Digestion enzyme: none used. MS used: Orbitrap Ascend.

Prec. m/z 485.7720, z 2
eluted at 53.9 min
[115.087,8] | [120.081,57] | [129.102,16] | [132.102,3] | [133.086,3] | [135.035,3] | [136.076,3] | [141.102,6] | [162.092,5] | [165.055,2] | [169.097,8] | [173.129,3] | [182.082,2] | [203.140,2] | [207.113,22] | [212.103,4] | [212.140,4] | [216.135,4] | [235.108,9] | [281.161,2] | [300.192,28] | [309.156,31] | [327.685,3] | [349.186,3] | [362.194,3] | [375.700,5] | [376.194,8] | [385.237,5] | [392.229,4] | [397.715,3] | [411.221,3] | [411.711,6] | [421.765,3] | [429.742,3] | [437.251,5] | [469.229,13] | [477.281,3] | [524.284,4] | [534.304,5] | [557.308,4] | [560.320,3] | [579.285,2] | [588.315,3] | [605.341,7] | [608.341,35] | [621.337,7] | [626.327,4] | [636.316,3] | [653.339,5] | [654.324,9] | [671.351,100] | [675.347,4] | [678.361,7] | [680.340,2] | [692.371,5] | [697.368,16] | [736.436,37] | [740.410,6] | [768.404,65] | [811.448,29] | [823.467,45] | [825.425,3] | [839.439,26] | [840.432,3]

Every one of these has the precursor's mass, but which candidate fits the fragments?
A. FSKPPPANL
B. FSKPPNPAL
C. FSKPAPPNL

B, FSKPPNPAL.

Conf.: 99%
Fragment ions:
| m/z | ion |
|---|---|
| 120.08 | Imm-F |
| 132.10 | y1 |
| 141.10 | internal PA-CO |
| 169.10 | internal PA |
| 203.14 | y2 |
| 207.11 | a2 |
| 212.10 | internal PN |
| 216.14 | internal SK |
| 235.11 | b2 |
| 300.19 | y3 |
| 309.16 | internal PPN |
| 375.70 | b7-H2O 2+ |
| 376.19 | b7-NH3 2+ |
| 411.22 | b8-H2O 2+ |
| 411.71 | b8-NH3 2+ |
| 437.25 | internal KPPN |
| 557.31 | b5 |
| 608.34 | y6 |
| 653.34 | b6-H2O |
| 654.32 | b6-NH3 |
| 671.35 | b6 |
| 736.44 | y7 |
| 740.41 | a7 |
| 768.40 | b7 |
| 811.45 | a8 |
| 823.47 | y8 |
| 839.44 | b8 |